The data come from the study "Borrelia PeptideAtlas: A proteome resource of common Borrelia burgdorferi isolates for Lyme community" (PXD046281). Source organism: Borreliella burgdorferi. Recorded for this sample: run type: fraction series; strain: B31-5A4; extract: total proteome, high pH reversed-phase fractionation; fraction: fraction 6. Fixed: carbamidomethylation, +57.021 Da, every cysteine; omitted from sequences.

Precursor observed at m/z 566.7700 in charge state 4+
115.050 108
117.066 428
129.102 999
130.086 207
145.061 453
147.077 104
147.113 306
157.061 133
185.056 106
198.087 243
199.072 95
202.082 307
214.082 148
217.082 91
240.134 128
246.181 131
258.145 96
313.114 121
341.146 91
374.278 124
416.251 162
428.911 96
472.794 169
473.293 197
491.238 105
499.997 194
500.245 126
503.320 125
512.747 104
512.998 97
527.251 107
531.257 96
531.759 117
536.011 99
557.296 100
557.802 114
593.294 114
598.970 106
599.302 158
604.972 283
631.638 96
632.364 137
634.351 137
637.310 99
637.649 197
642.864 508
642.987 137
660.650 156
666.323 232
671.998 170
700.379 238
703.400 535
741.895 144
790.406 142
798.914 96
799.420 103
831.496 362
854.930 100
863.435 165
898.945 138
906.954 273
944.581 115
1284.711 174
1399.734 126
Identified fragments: 129.102 [y1-H2O], 130.086 [y1-NH3], 147.113 [y1], 246.181 [y2], 341.146 [int. PNE], 374.278 [y3], 416.251 [y7++], 428.911 [y11+++], 472.794 [y8++], 473.293 [y8++ iso1], 503.320 [y4], 632.364 [y5], 634.351 [y11-NH3++], 642.864 [y11++], 700.379 [y12++], 703.400 [y6], 831.496 [y7], 944.581 [y8], 1284.711 [y11], 1399.734 [y12]
Matches:
1. [Acetyl]-GSSNSENM[Oxidation]DPNEIKAEEKVK | 0.90
Mass error: +10.4 ppm
Share of listed intensity explained: 42%
Neutral mass: 2263.051 Da